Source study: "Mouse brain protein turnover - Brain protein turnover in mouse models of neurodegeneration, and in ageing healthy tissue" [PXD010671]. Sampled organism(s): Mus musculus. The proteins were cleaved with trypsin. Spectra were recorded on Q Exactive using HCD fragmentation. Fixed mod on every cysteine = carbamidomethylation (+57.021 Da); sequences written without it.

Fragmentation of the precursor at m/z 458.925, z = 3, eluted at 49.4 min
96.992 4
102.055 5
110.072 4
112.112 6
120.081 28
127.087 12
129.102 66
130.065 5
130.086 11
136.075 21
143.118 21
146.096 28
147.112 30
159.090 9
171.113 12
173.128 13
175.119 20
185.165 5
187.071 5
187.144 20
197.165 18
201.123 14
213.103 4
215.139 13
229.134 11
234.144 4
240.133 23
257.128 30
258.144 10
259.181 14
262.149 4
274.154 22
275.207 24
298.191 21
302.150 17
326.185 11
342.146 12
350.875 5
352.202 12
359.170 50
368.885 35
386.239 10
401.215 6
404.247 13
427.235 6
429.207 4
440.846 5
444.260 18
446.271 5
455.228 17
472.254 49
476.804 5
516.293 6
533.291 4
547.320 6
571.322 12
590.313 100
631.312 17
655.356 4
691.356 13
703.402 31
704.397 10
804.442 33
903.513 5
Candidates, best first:
1) [+26.0157]-QFGIVTIGEEKK	90%
Calculated mass: 1373.7555 Da; Intensity explained: 65%; Bonds covered: 10 of 11; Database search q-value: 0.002; Organism: Mus musculus; Order taken from the database: Q1-F2
Annotated peaks: 147.112 [y1] | 275.207 [y2] | 404.247 [y3] | 533.291 [y4] | 590.313 [y5] | 703.402 [y6] | 352.202 [y6 2+] | 804.442 [y7] | 903.513 [y8] | 302.150 [b2] | 359.170 [b3] | 472.254 [b4] | 571.322 [b5] | 129.102 [y1-H2O] | 130.086 [y1-NH3] | 386.239 [y3-H2O] | 258.144 [y4-H2O 2+] | 342.146 [b3-NH3] | 455.228 [b4-NH3] | 127.087 [a1] | 274.154 [a2] | 444.260 [a4] | 143.118 [int(GI-CO)] | 171.113 [int(GI)] | 173.128 [int(VT-CO)] | 187.071 [int(GE)] | 187.144 [int(TI-CO)] | 201.123 [int(VT)] | 215.139 [int(TI)] | 102.055 [imm(E)] | 120.081 [imm(F)]